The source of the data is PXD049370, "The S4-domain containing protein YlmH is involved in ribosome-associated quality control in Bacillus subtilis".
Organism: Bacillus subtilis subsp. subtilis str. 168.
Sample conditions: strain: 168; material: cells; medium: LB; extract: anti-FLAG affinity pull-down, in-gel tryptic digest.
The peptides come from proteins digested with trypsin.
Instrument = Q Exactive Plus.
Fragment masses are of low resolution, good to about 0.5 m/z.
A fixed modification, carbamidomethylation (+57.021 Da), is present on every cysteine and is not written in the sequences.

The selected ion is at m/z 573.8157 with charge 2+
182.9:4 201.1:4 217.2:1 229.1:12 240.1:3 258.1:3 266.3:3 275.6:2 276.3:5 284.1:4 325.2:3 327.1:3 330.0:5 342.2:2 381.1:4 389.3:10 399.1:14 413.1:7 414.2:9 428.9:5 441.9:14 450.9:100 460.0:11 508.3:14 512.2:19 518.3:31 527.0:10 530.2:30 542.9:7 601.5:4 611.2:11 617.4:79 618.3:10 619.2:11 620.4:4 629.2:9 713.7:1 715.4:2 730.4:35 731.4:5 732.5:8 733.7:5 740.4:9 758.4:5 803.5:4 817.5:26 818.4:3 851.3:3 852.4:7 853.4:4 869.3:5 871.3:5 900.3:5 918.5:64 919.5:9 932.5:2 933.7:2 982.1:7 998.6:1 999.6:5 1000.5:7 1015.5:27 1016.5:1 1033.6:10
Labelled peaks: 389.3 y3 +IEK, 518.3 y4 +Q(deam), 617.4 y5 +V, 730.4 y6 +L, 817.5 y7 +S, 918.5 y8 +T, 460.0 y8 2+, 1033.6 y9 +D, 229.1 b2 +ID, 330.0 b3 +T, 530.2 b5 +SL, 758.4 b7 +VQ(deam), 1000.5 b9 +IE, 258.1 y2-H2O, 450.9 y8-H2O 2+, 1015.5 y9-H2O, 508.3 y9-H2O 2+, 399.1 b4-H2O, 512.2 b5-H2O, 611.2 b6-H2O, 740.4 b7-H2O, 201.1 a2, 618.3 y5 isotope, 731.4 y6 isotope, 818.4 y7 isotope, 919.5 y8 isotope
Peptide: IDTSLVQ(deam)IEK
Certainty: 99%
Modified residues: deamidation on Q7
Formula: C50H87N11O19
Monoisotopic mass: 1145.6180 Da
Mass error: -1.0 ppm
Share of listed intensity explained: 75%
Bond coverage: 8 of 9
Species: Bacillus subtilis
Observed mass: 1145.617 Da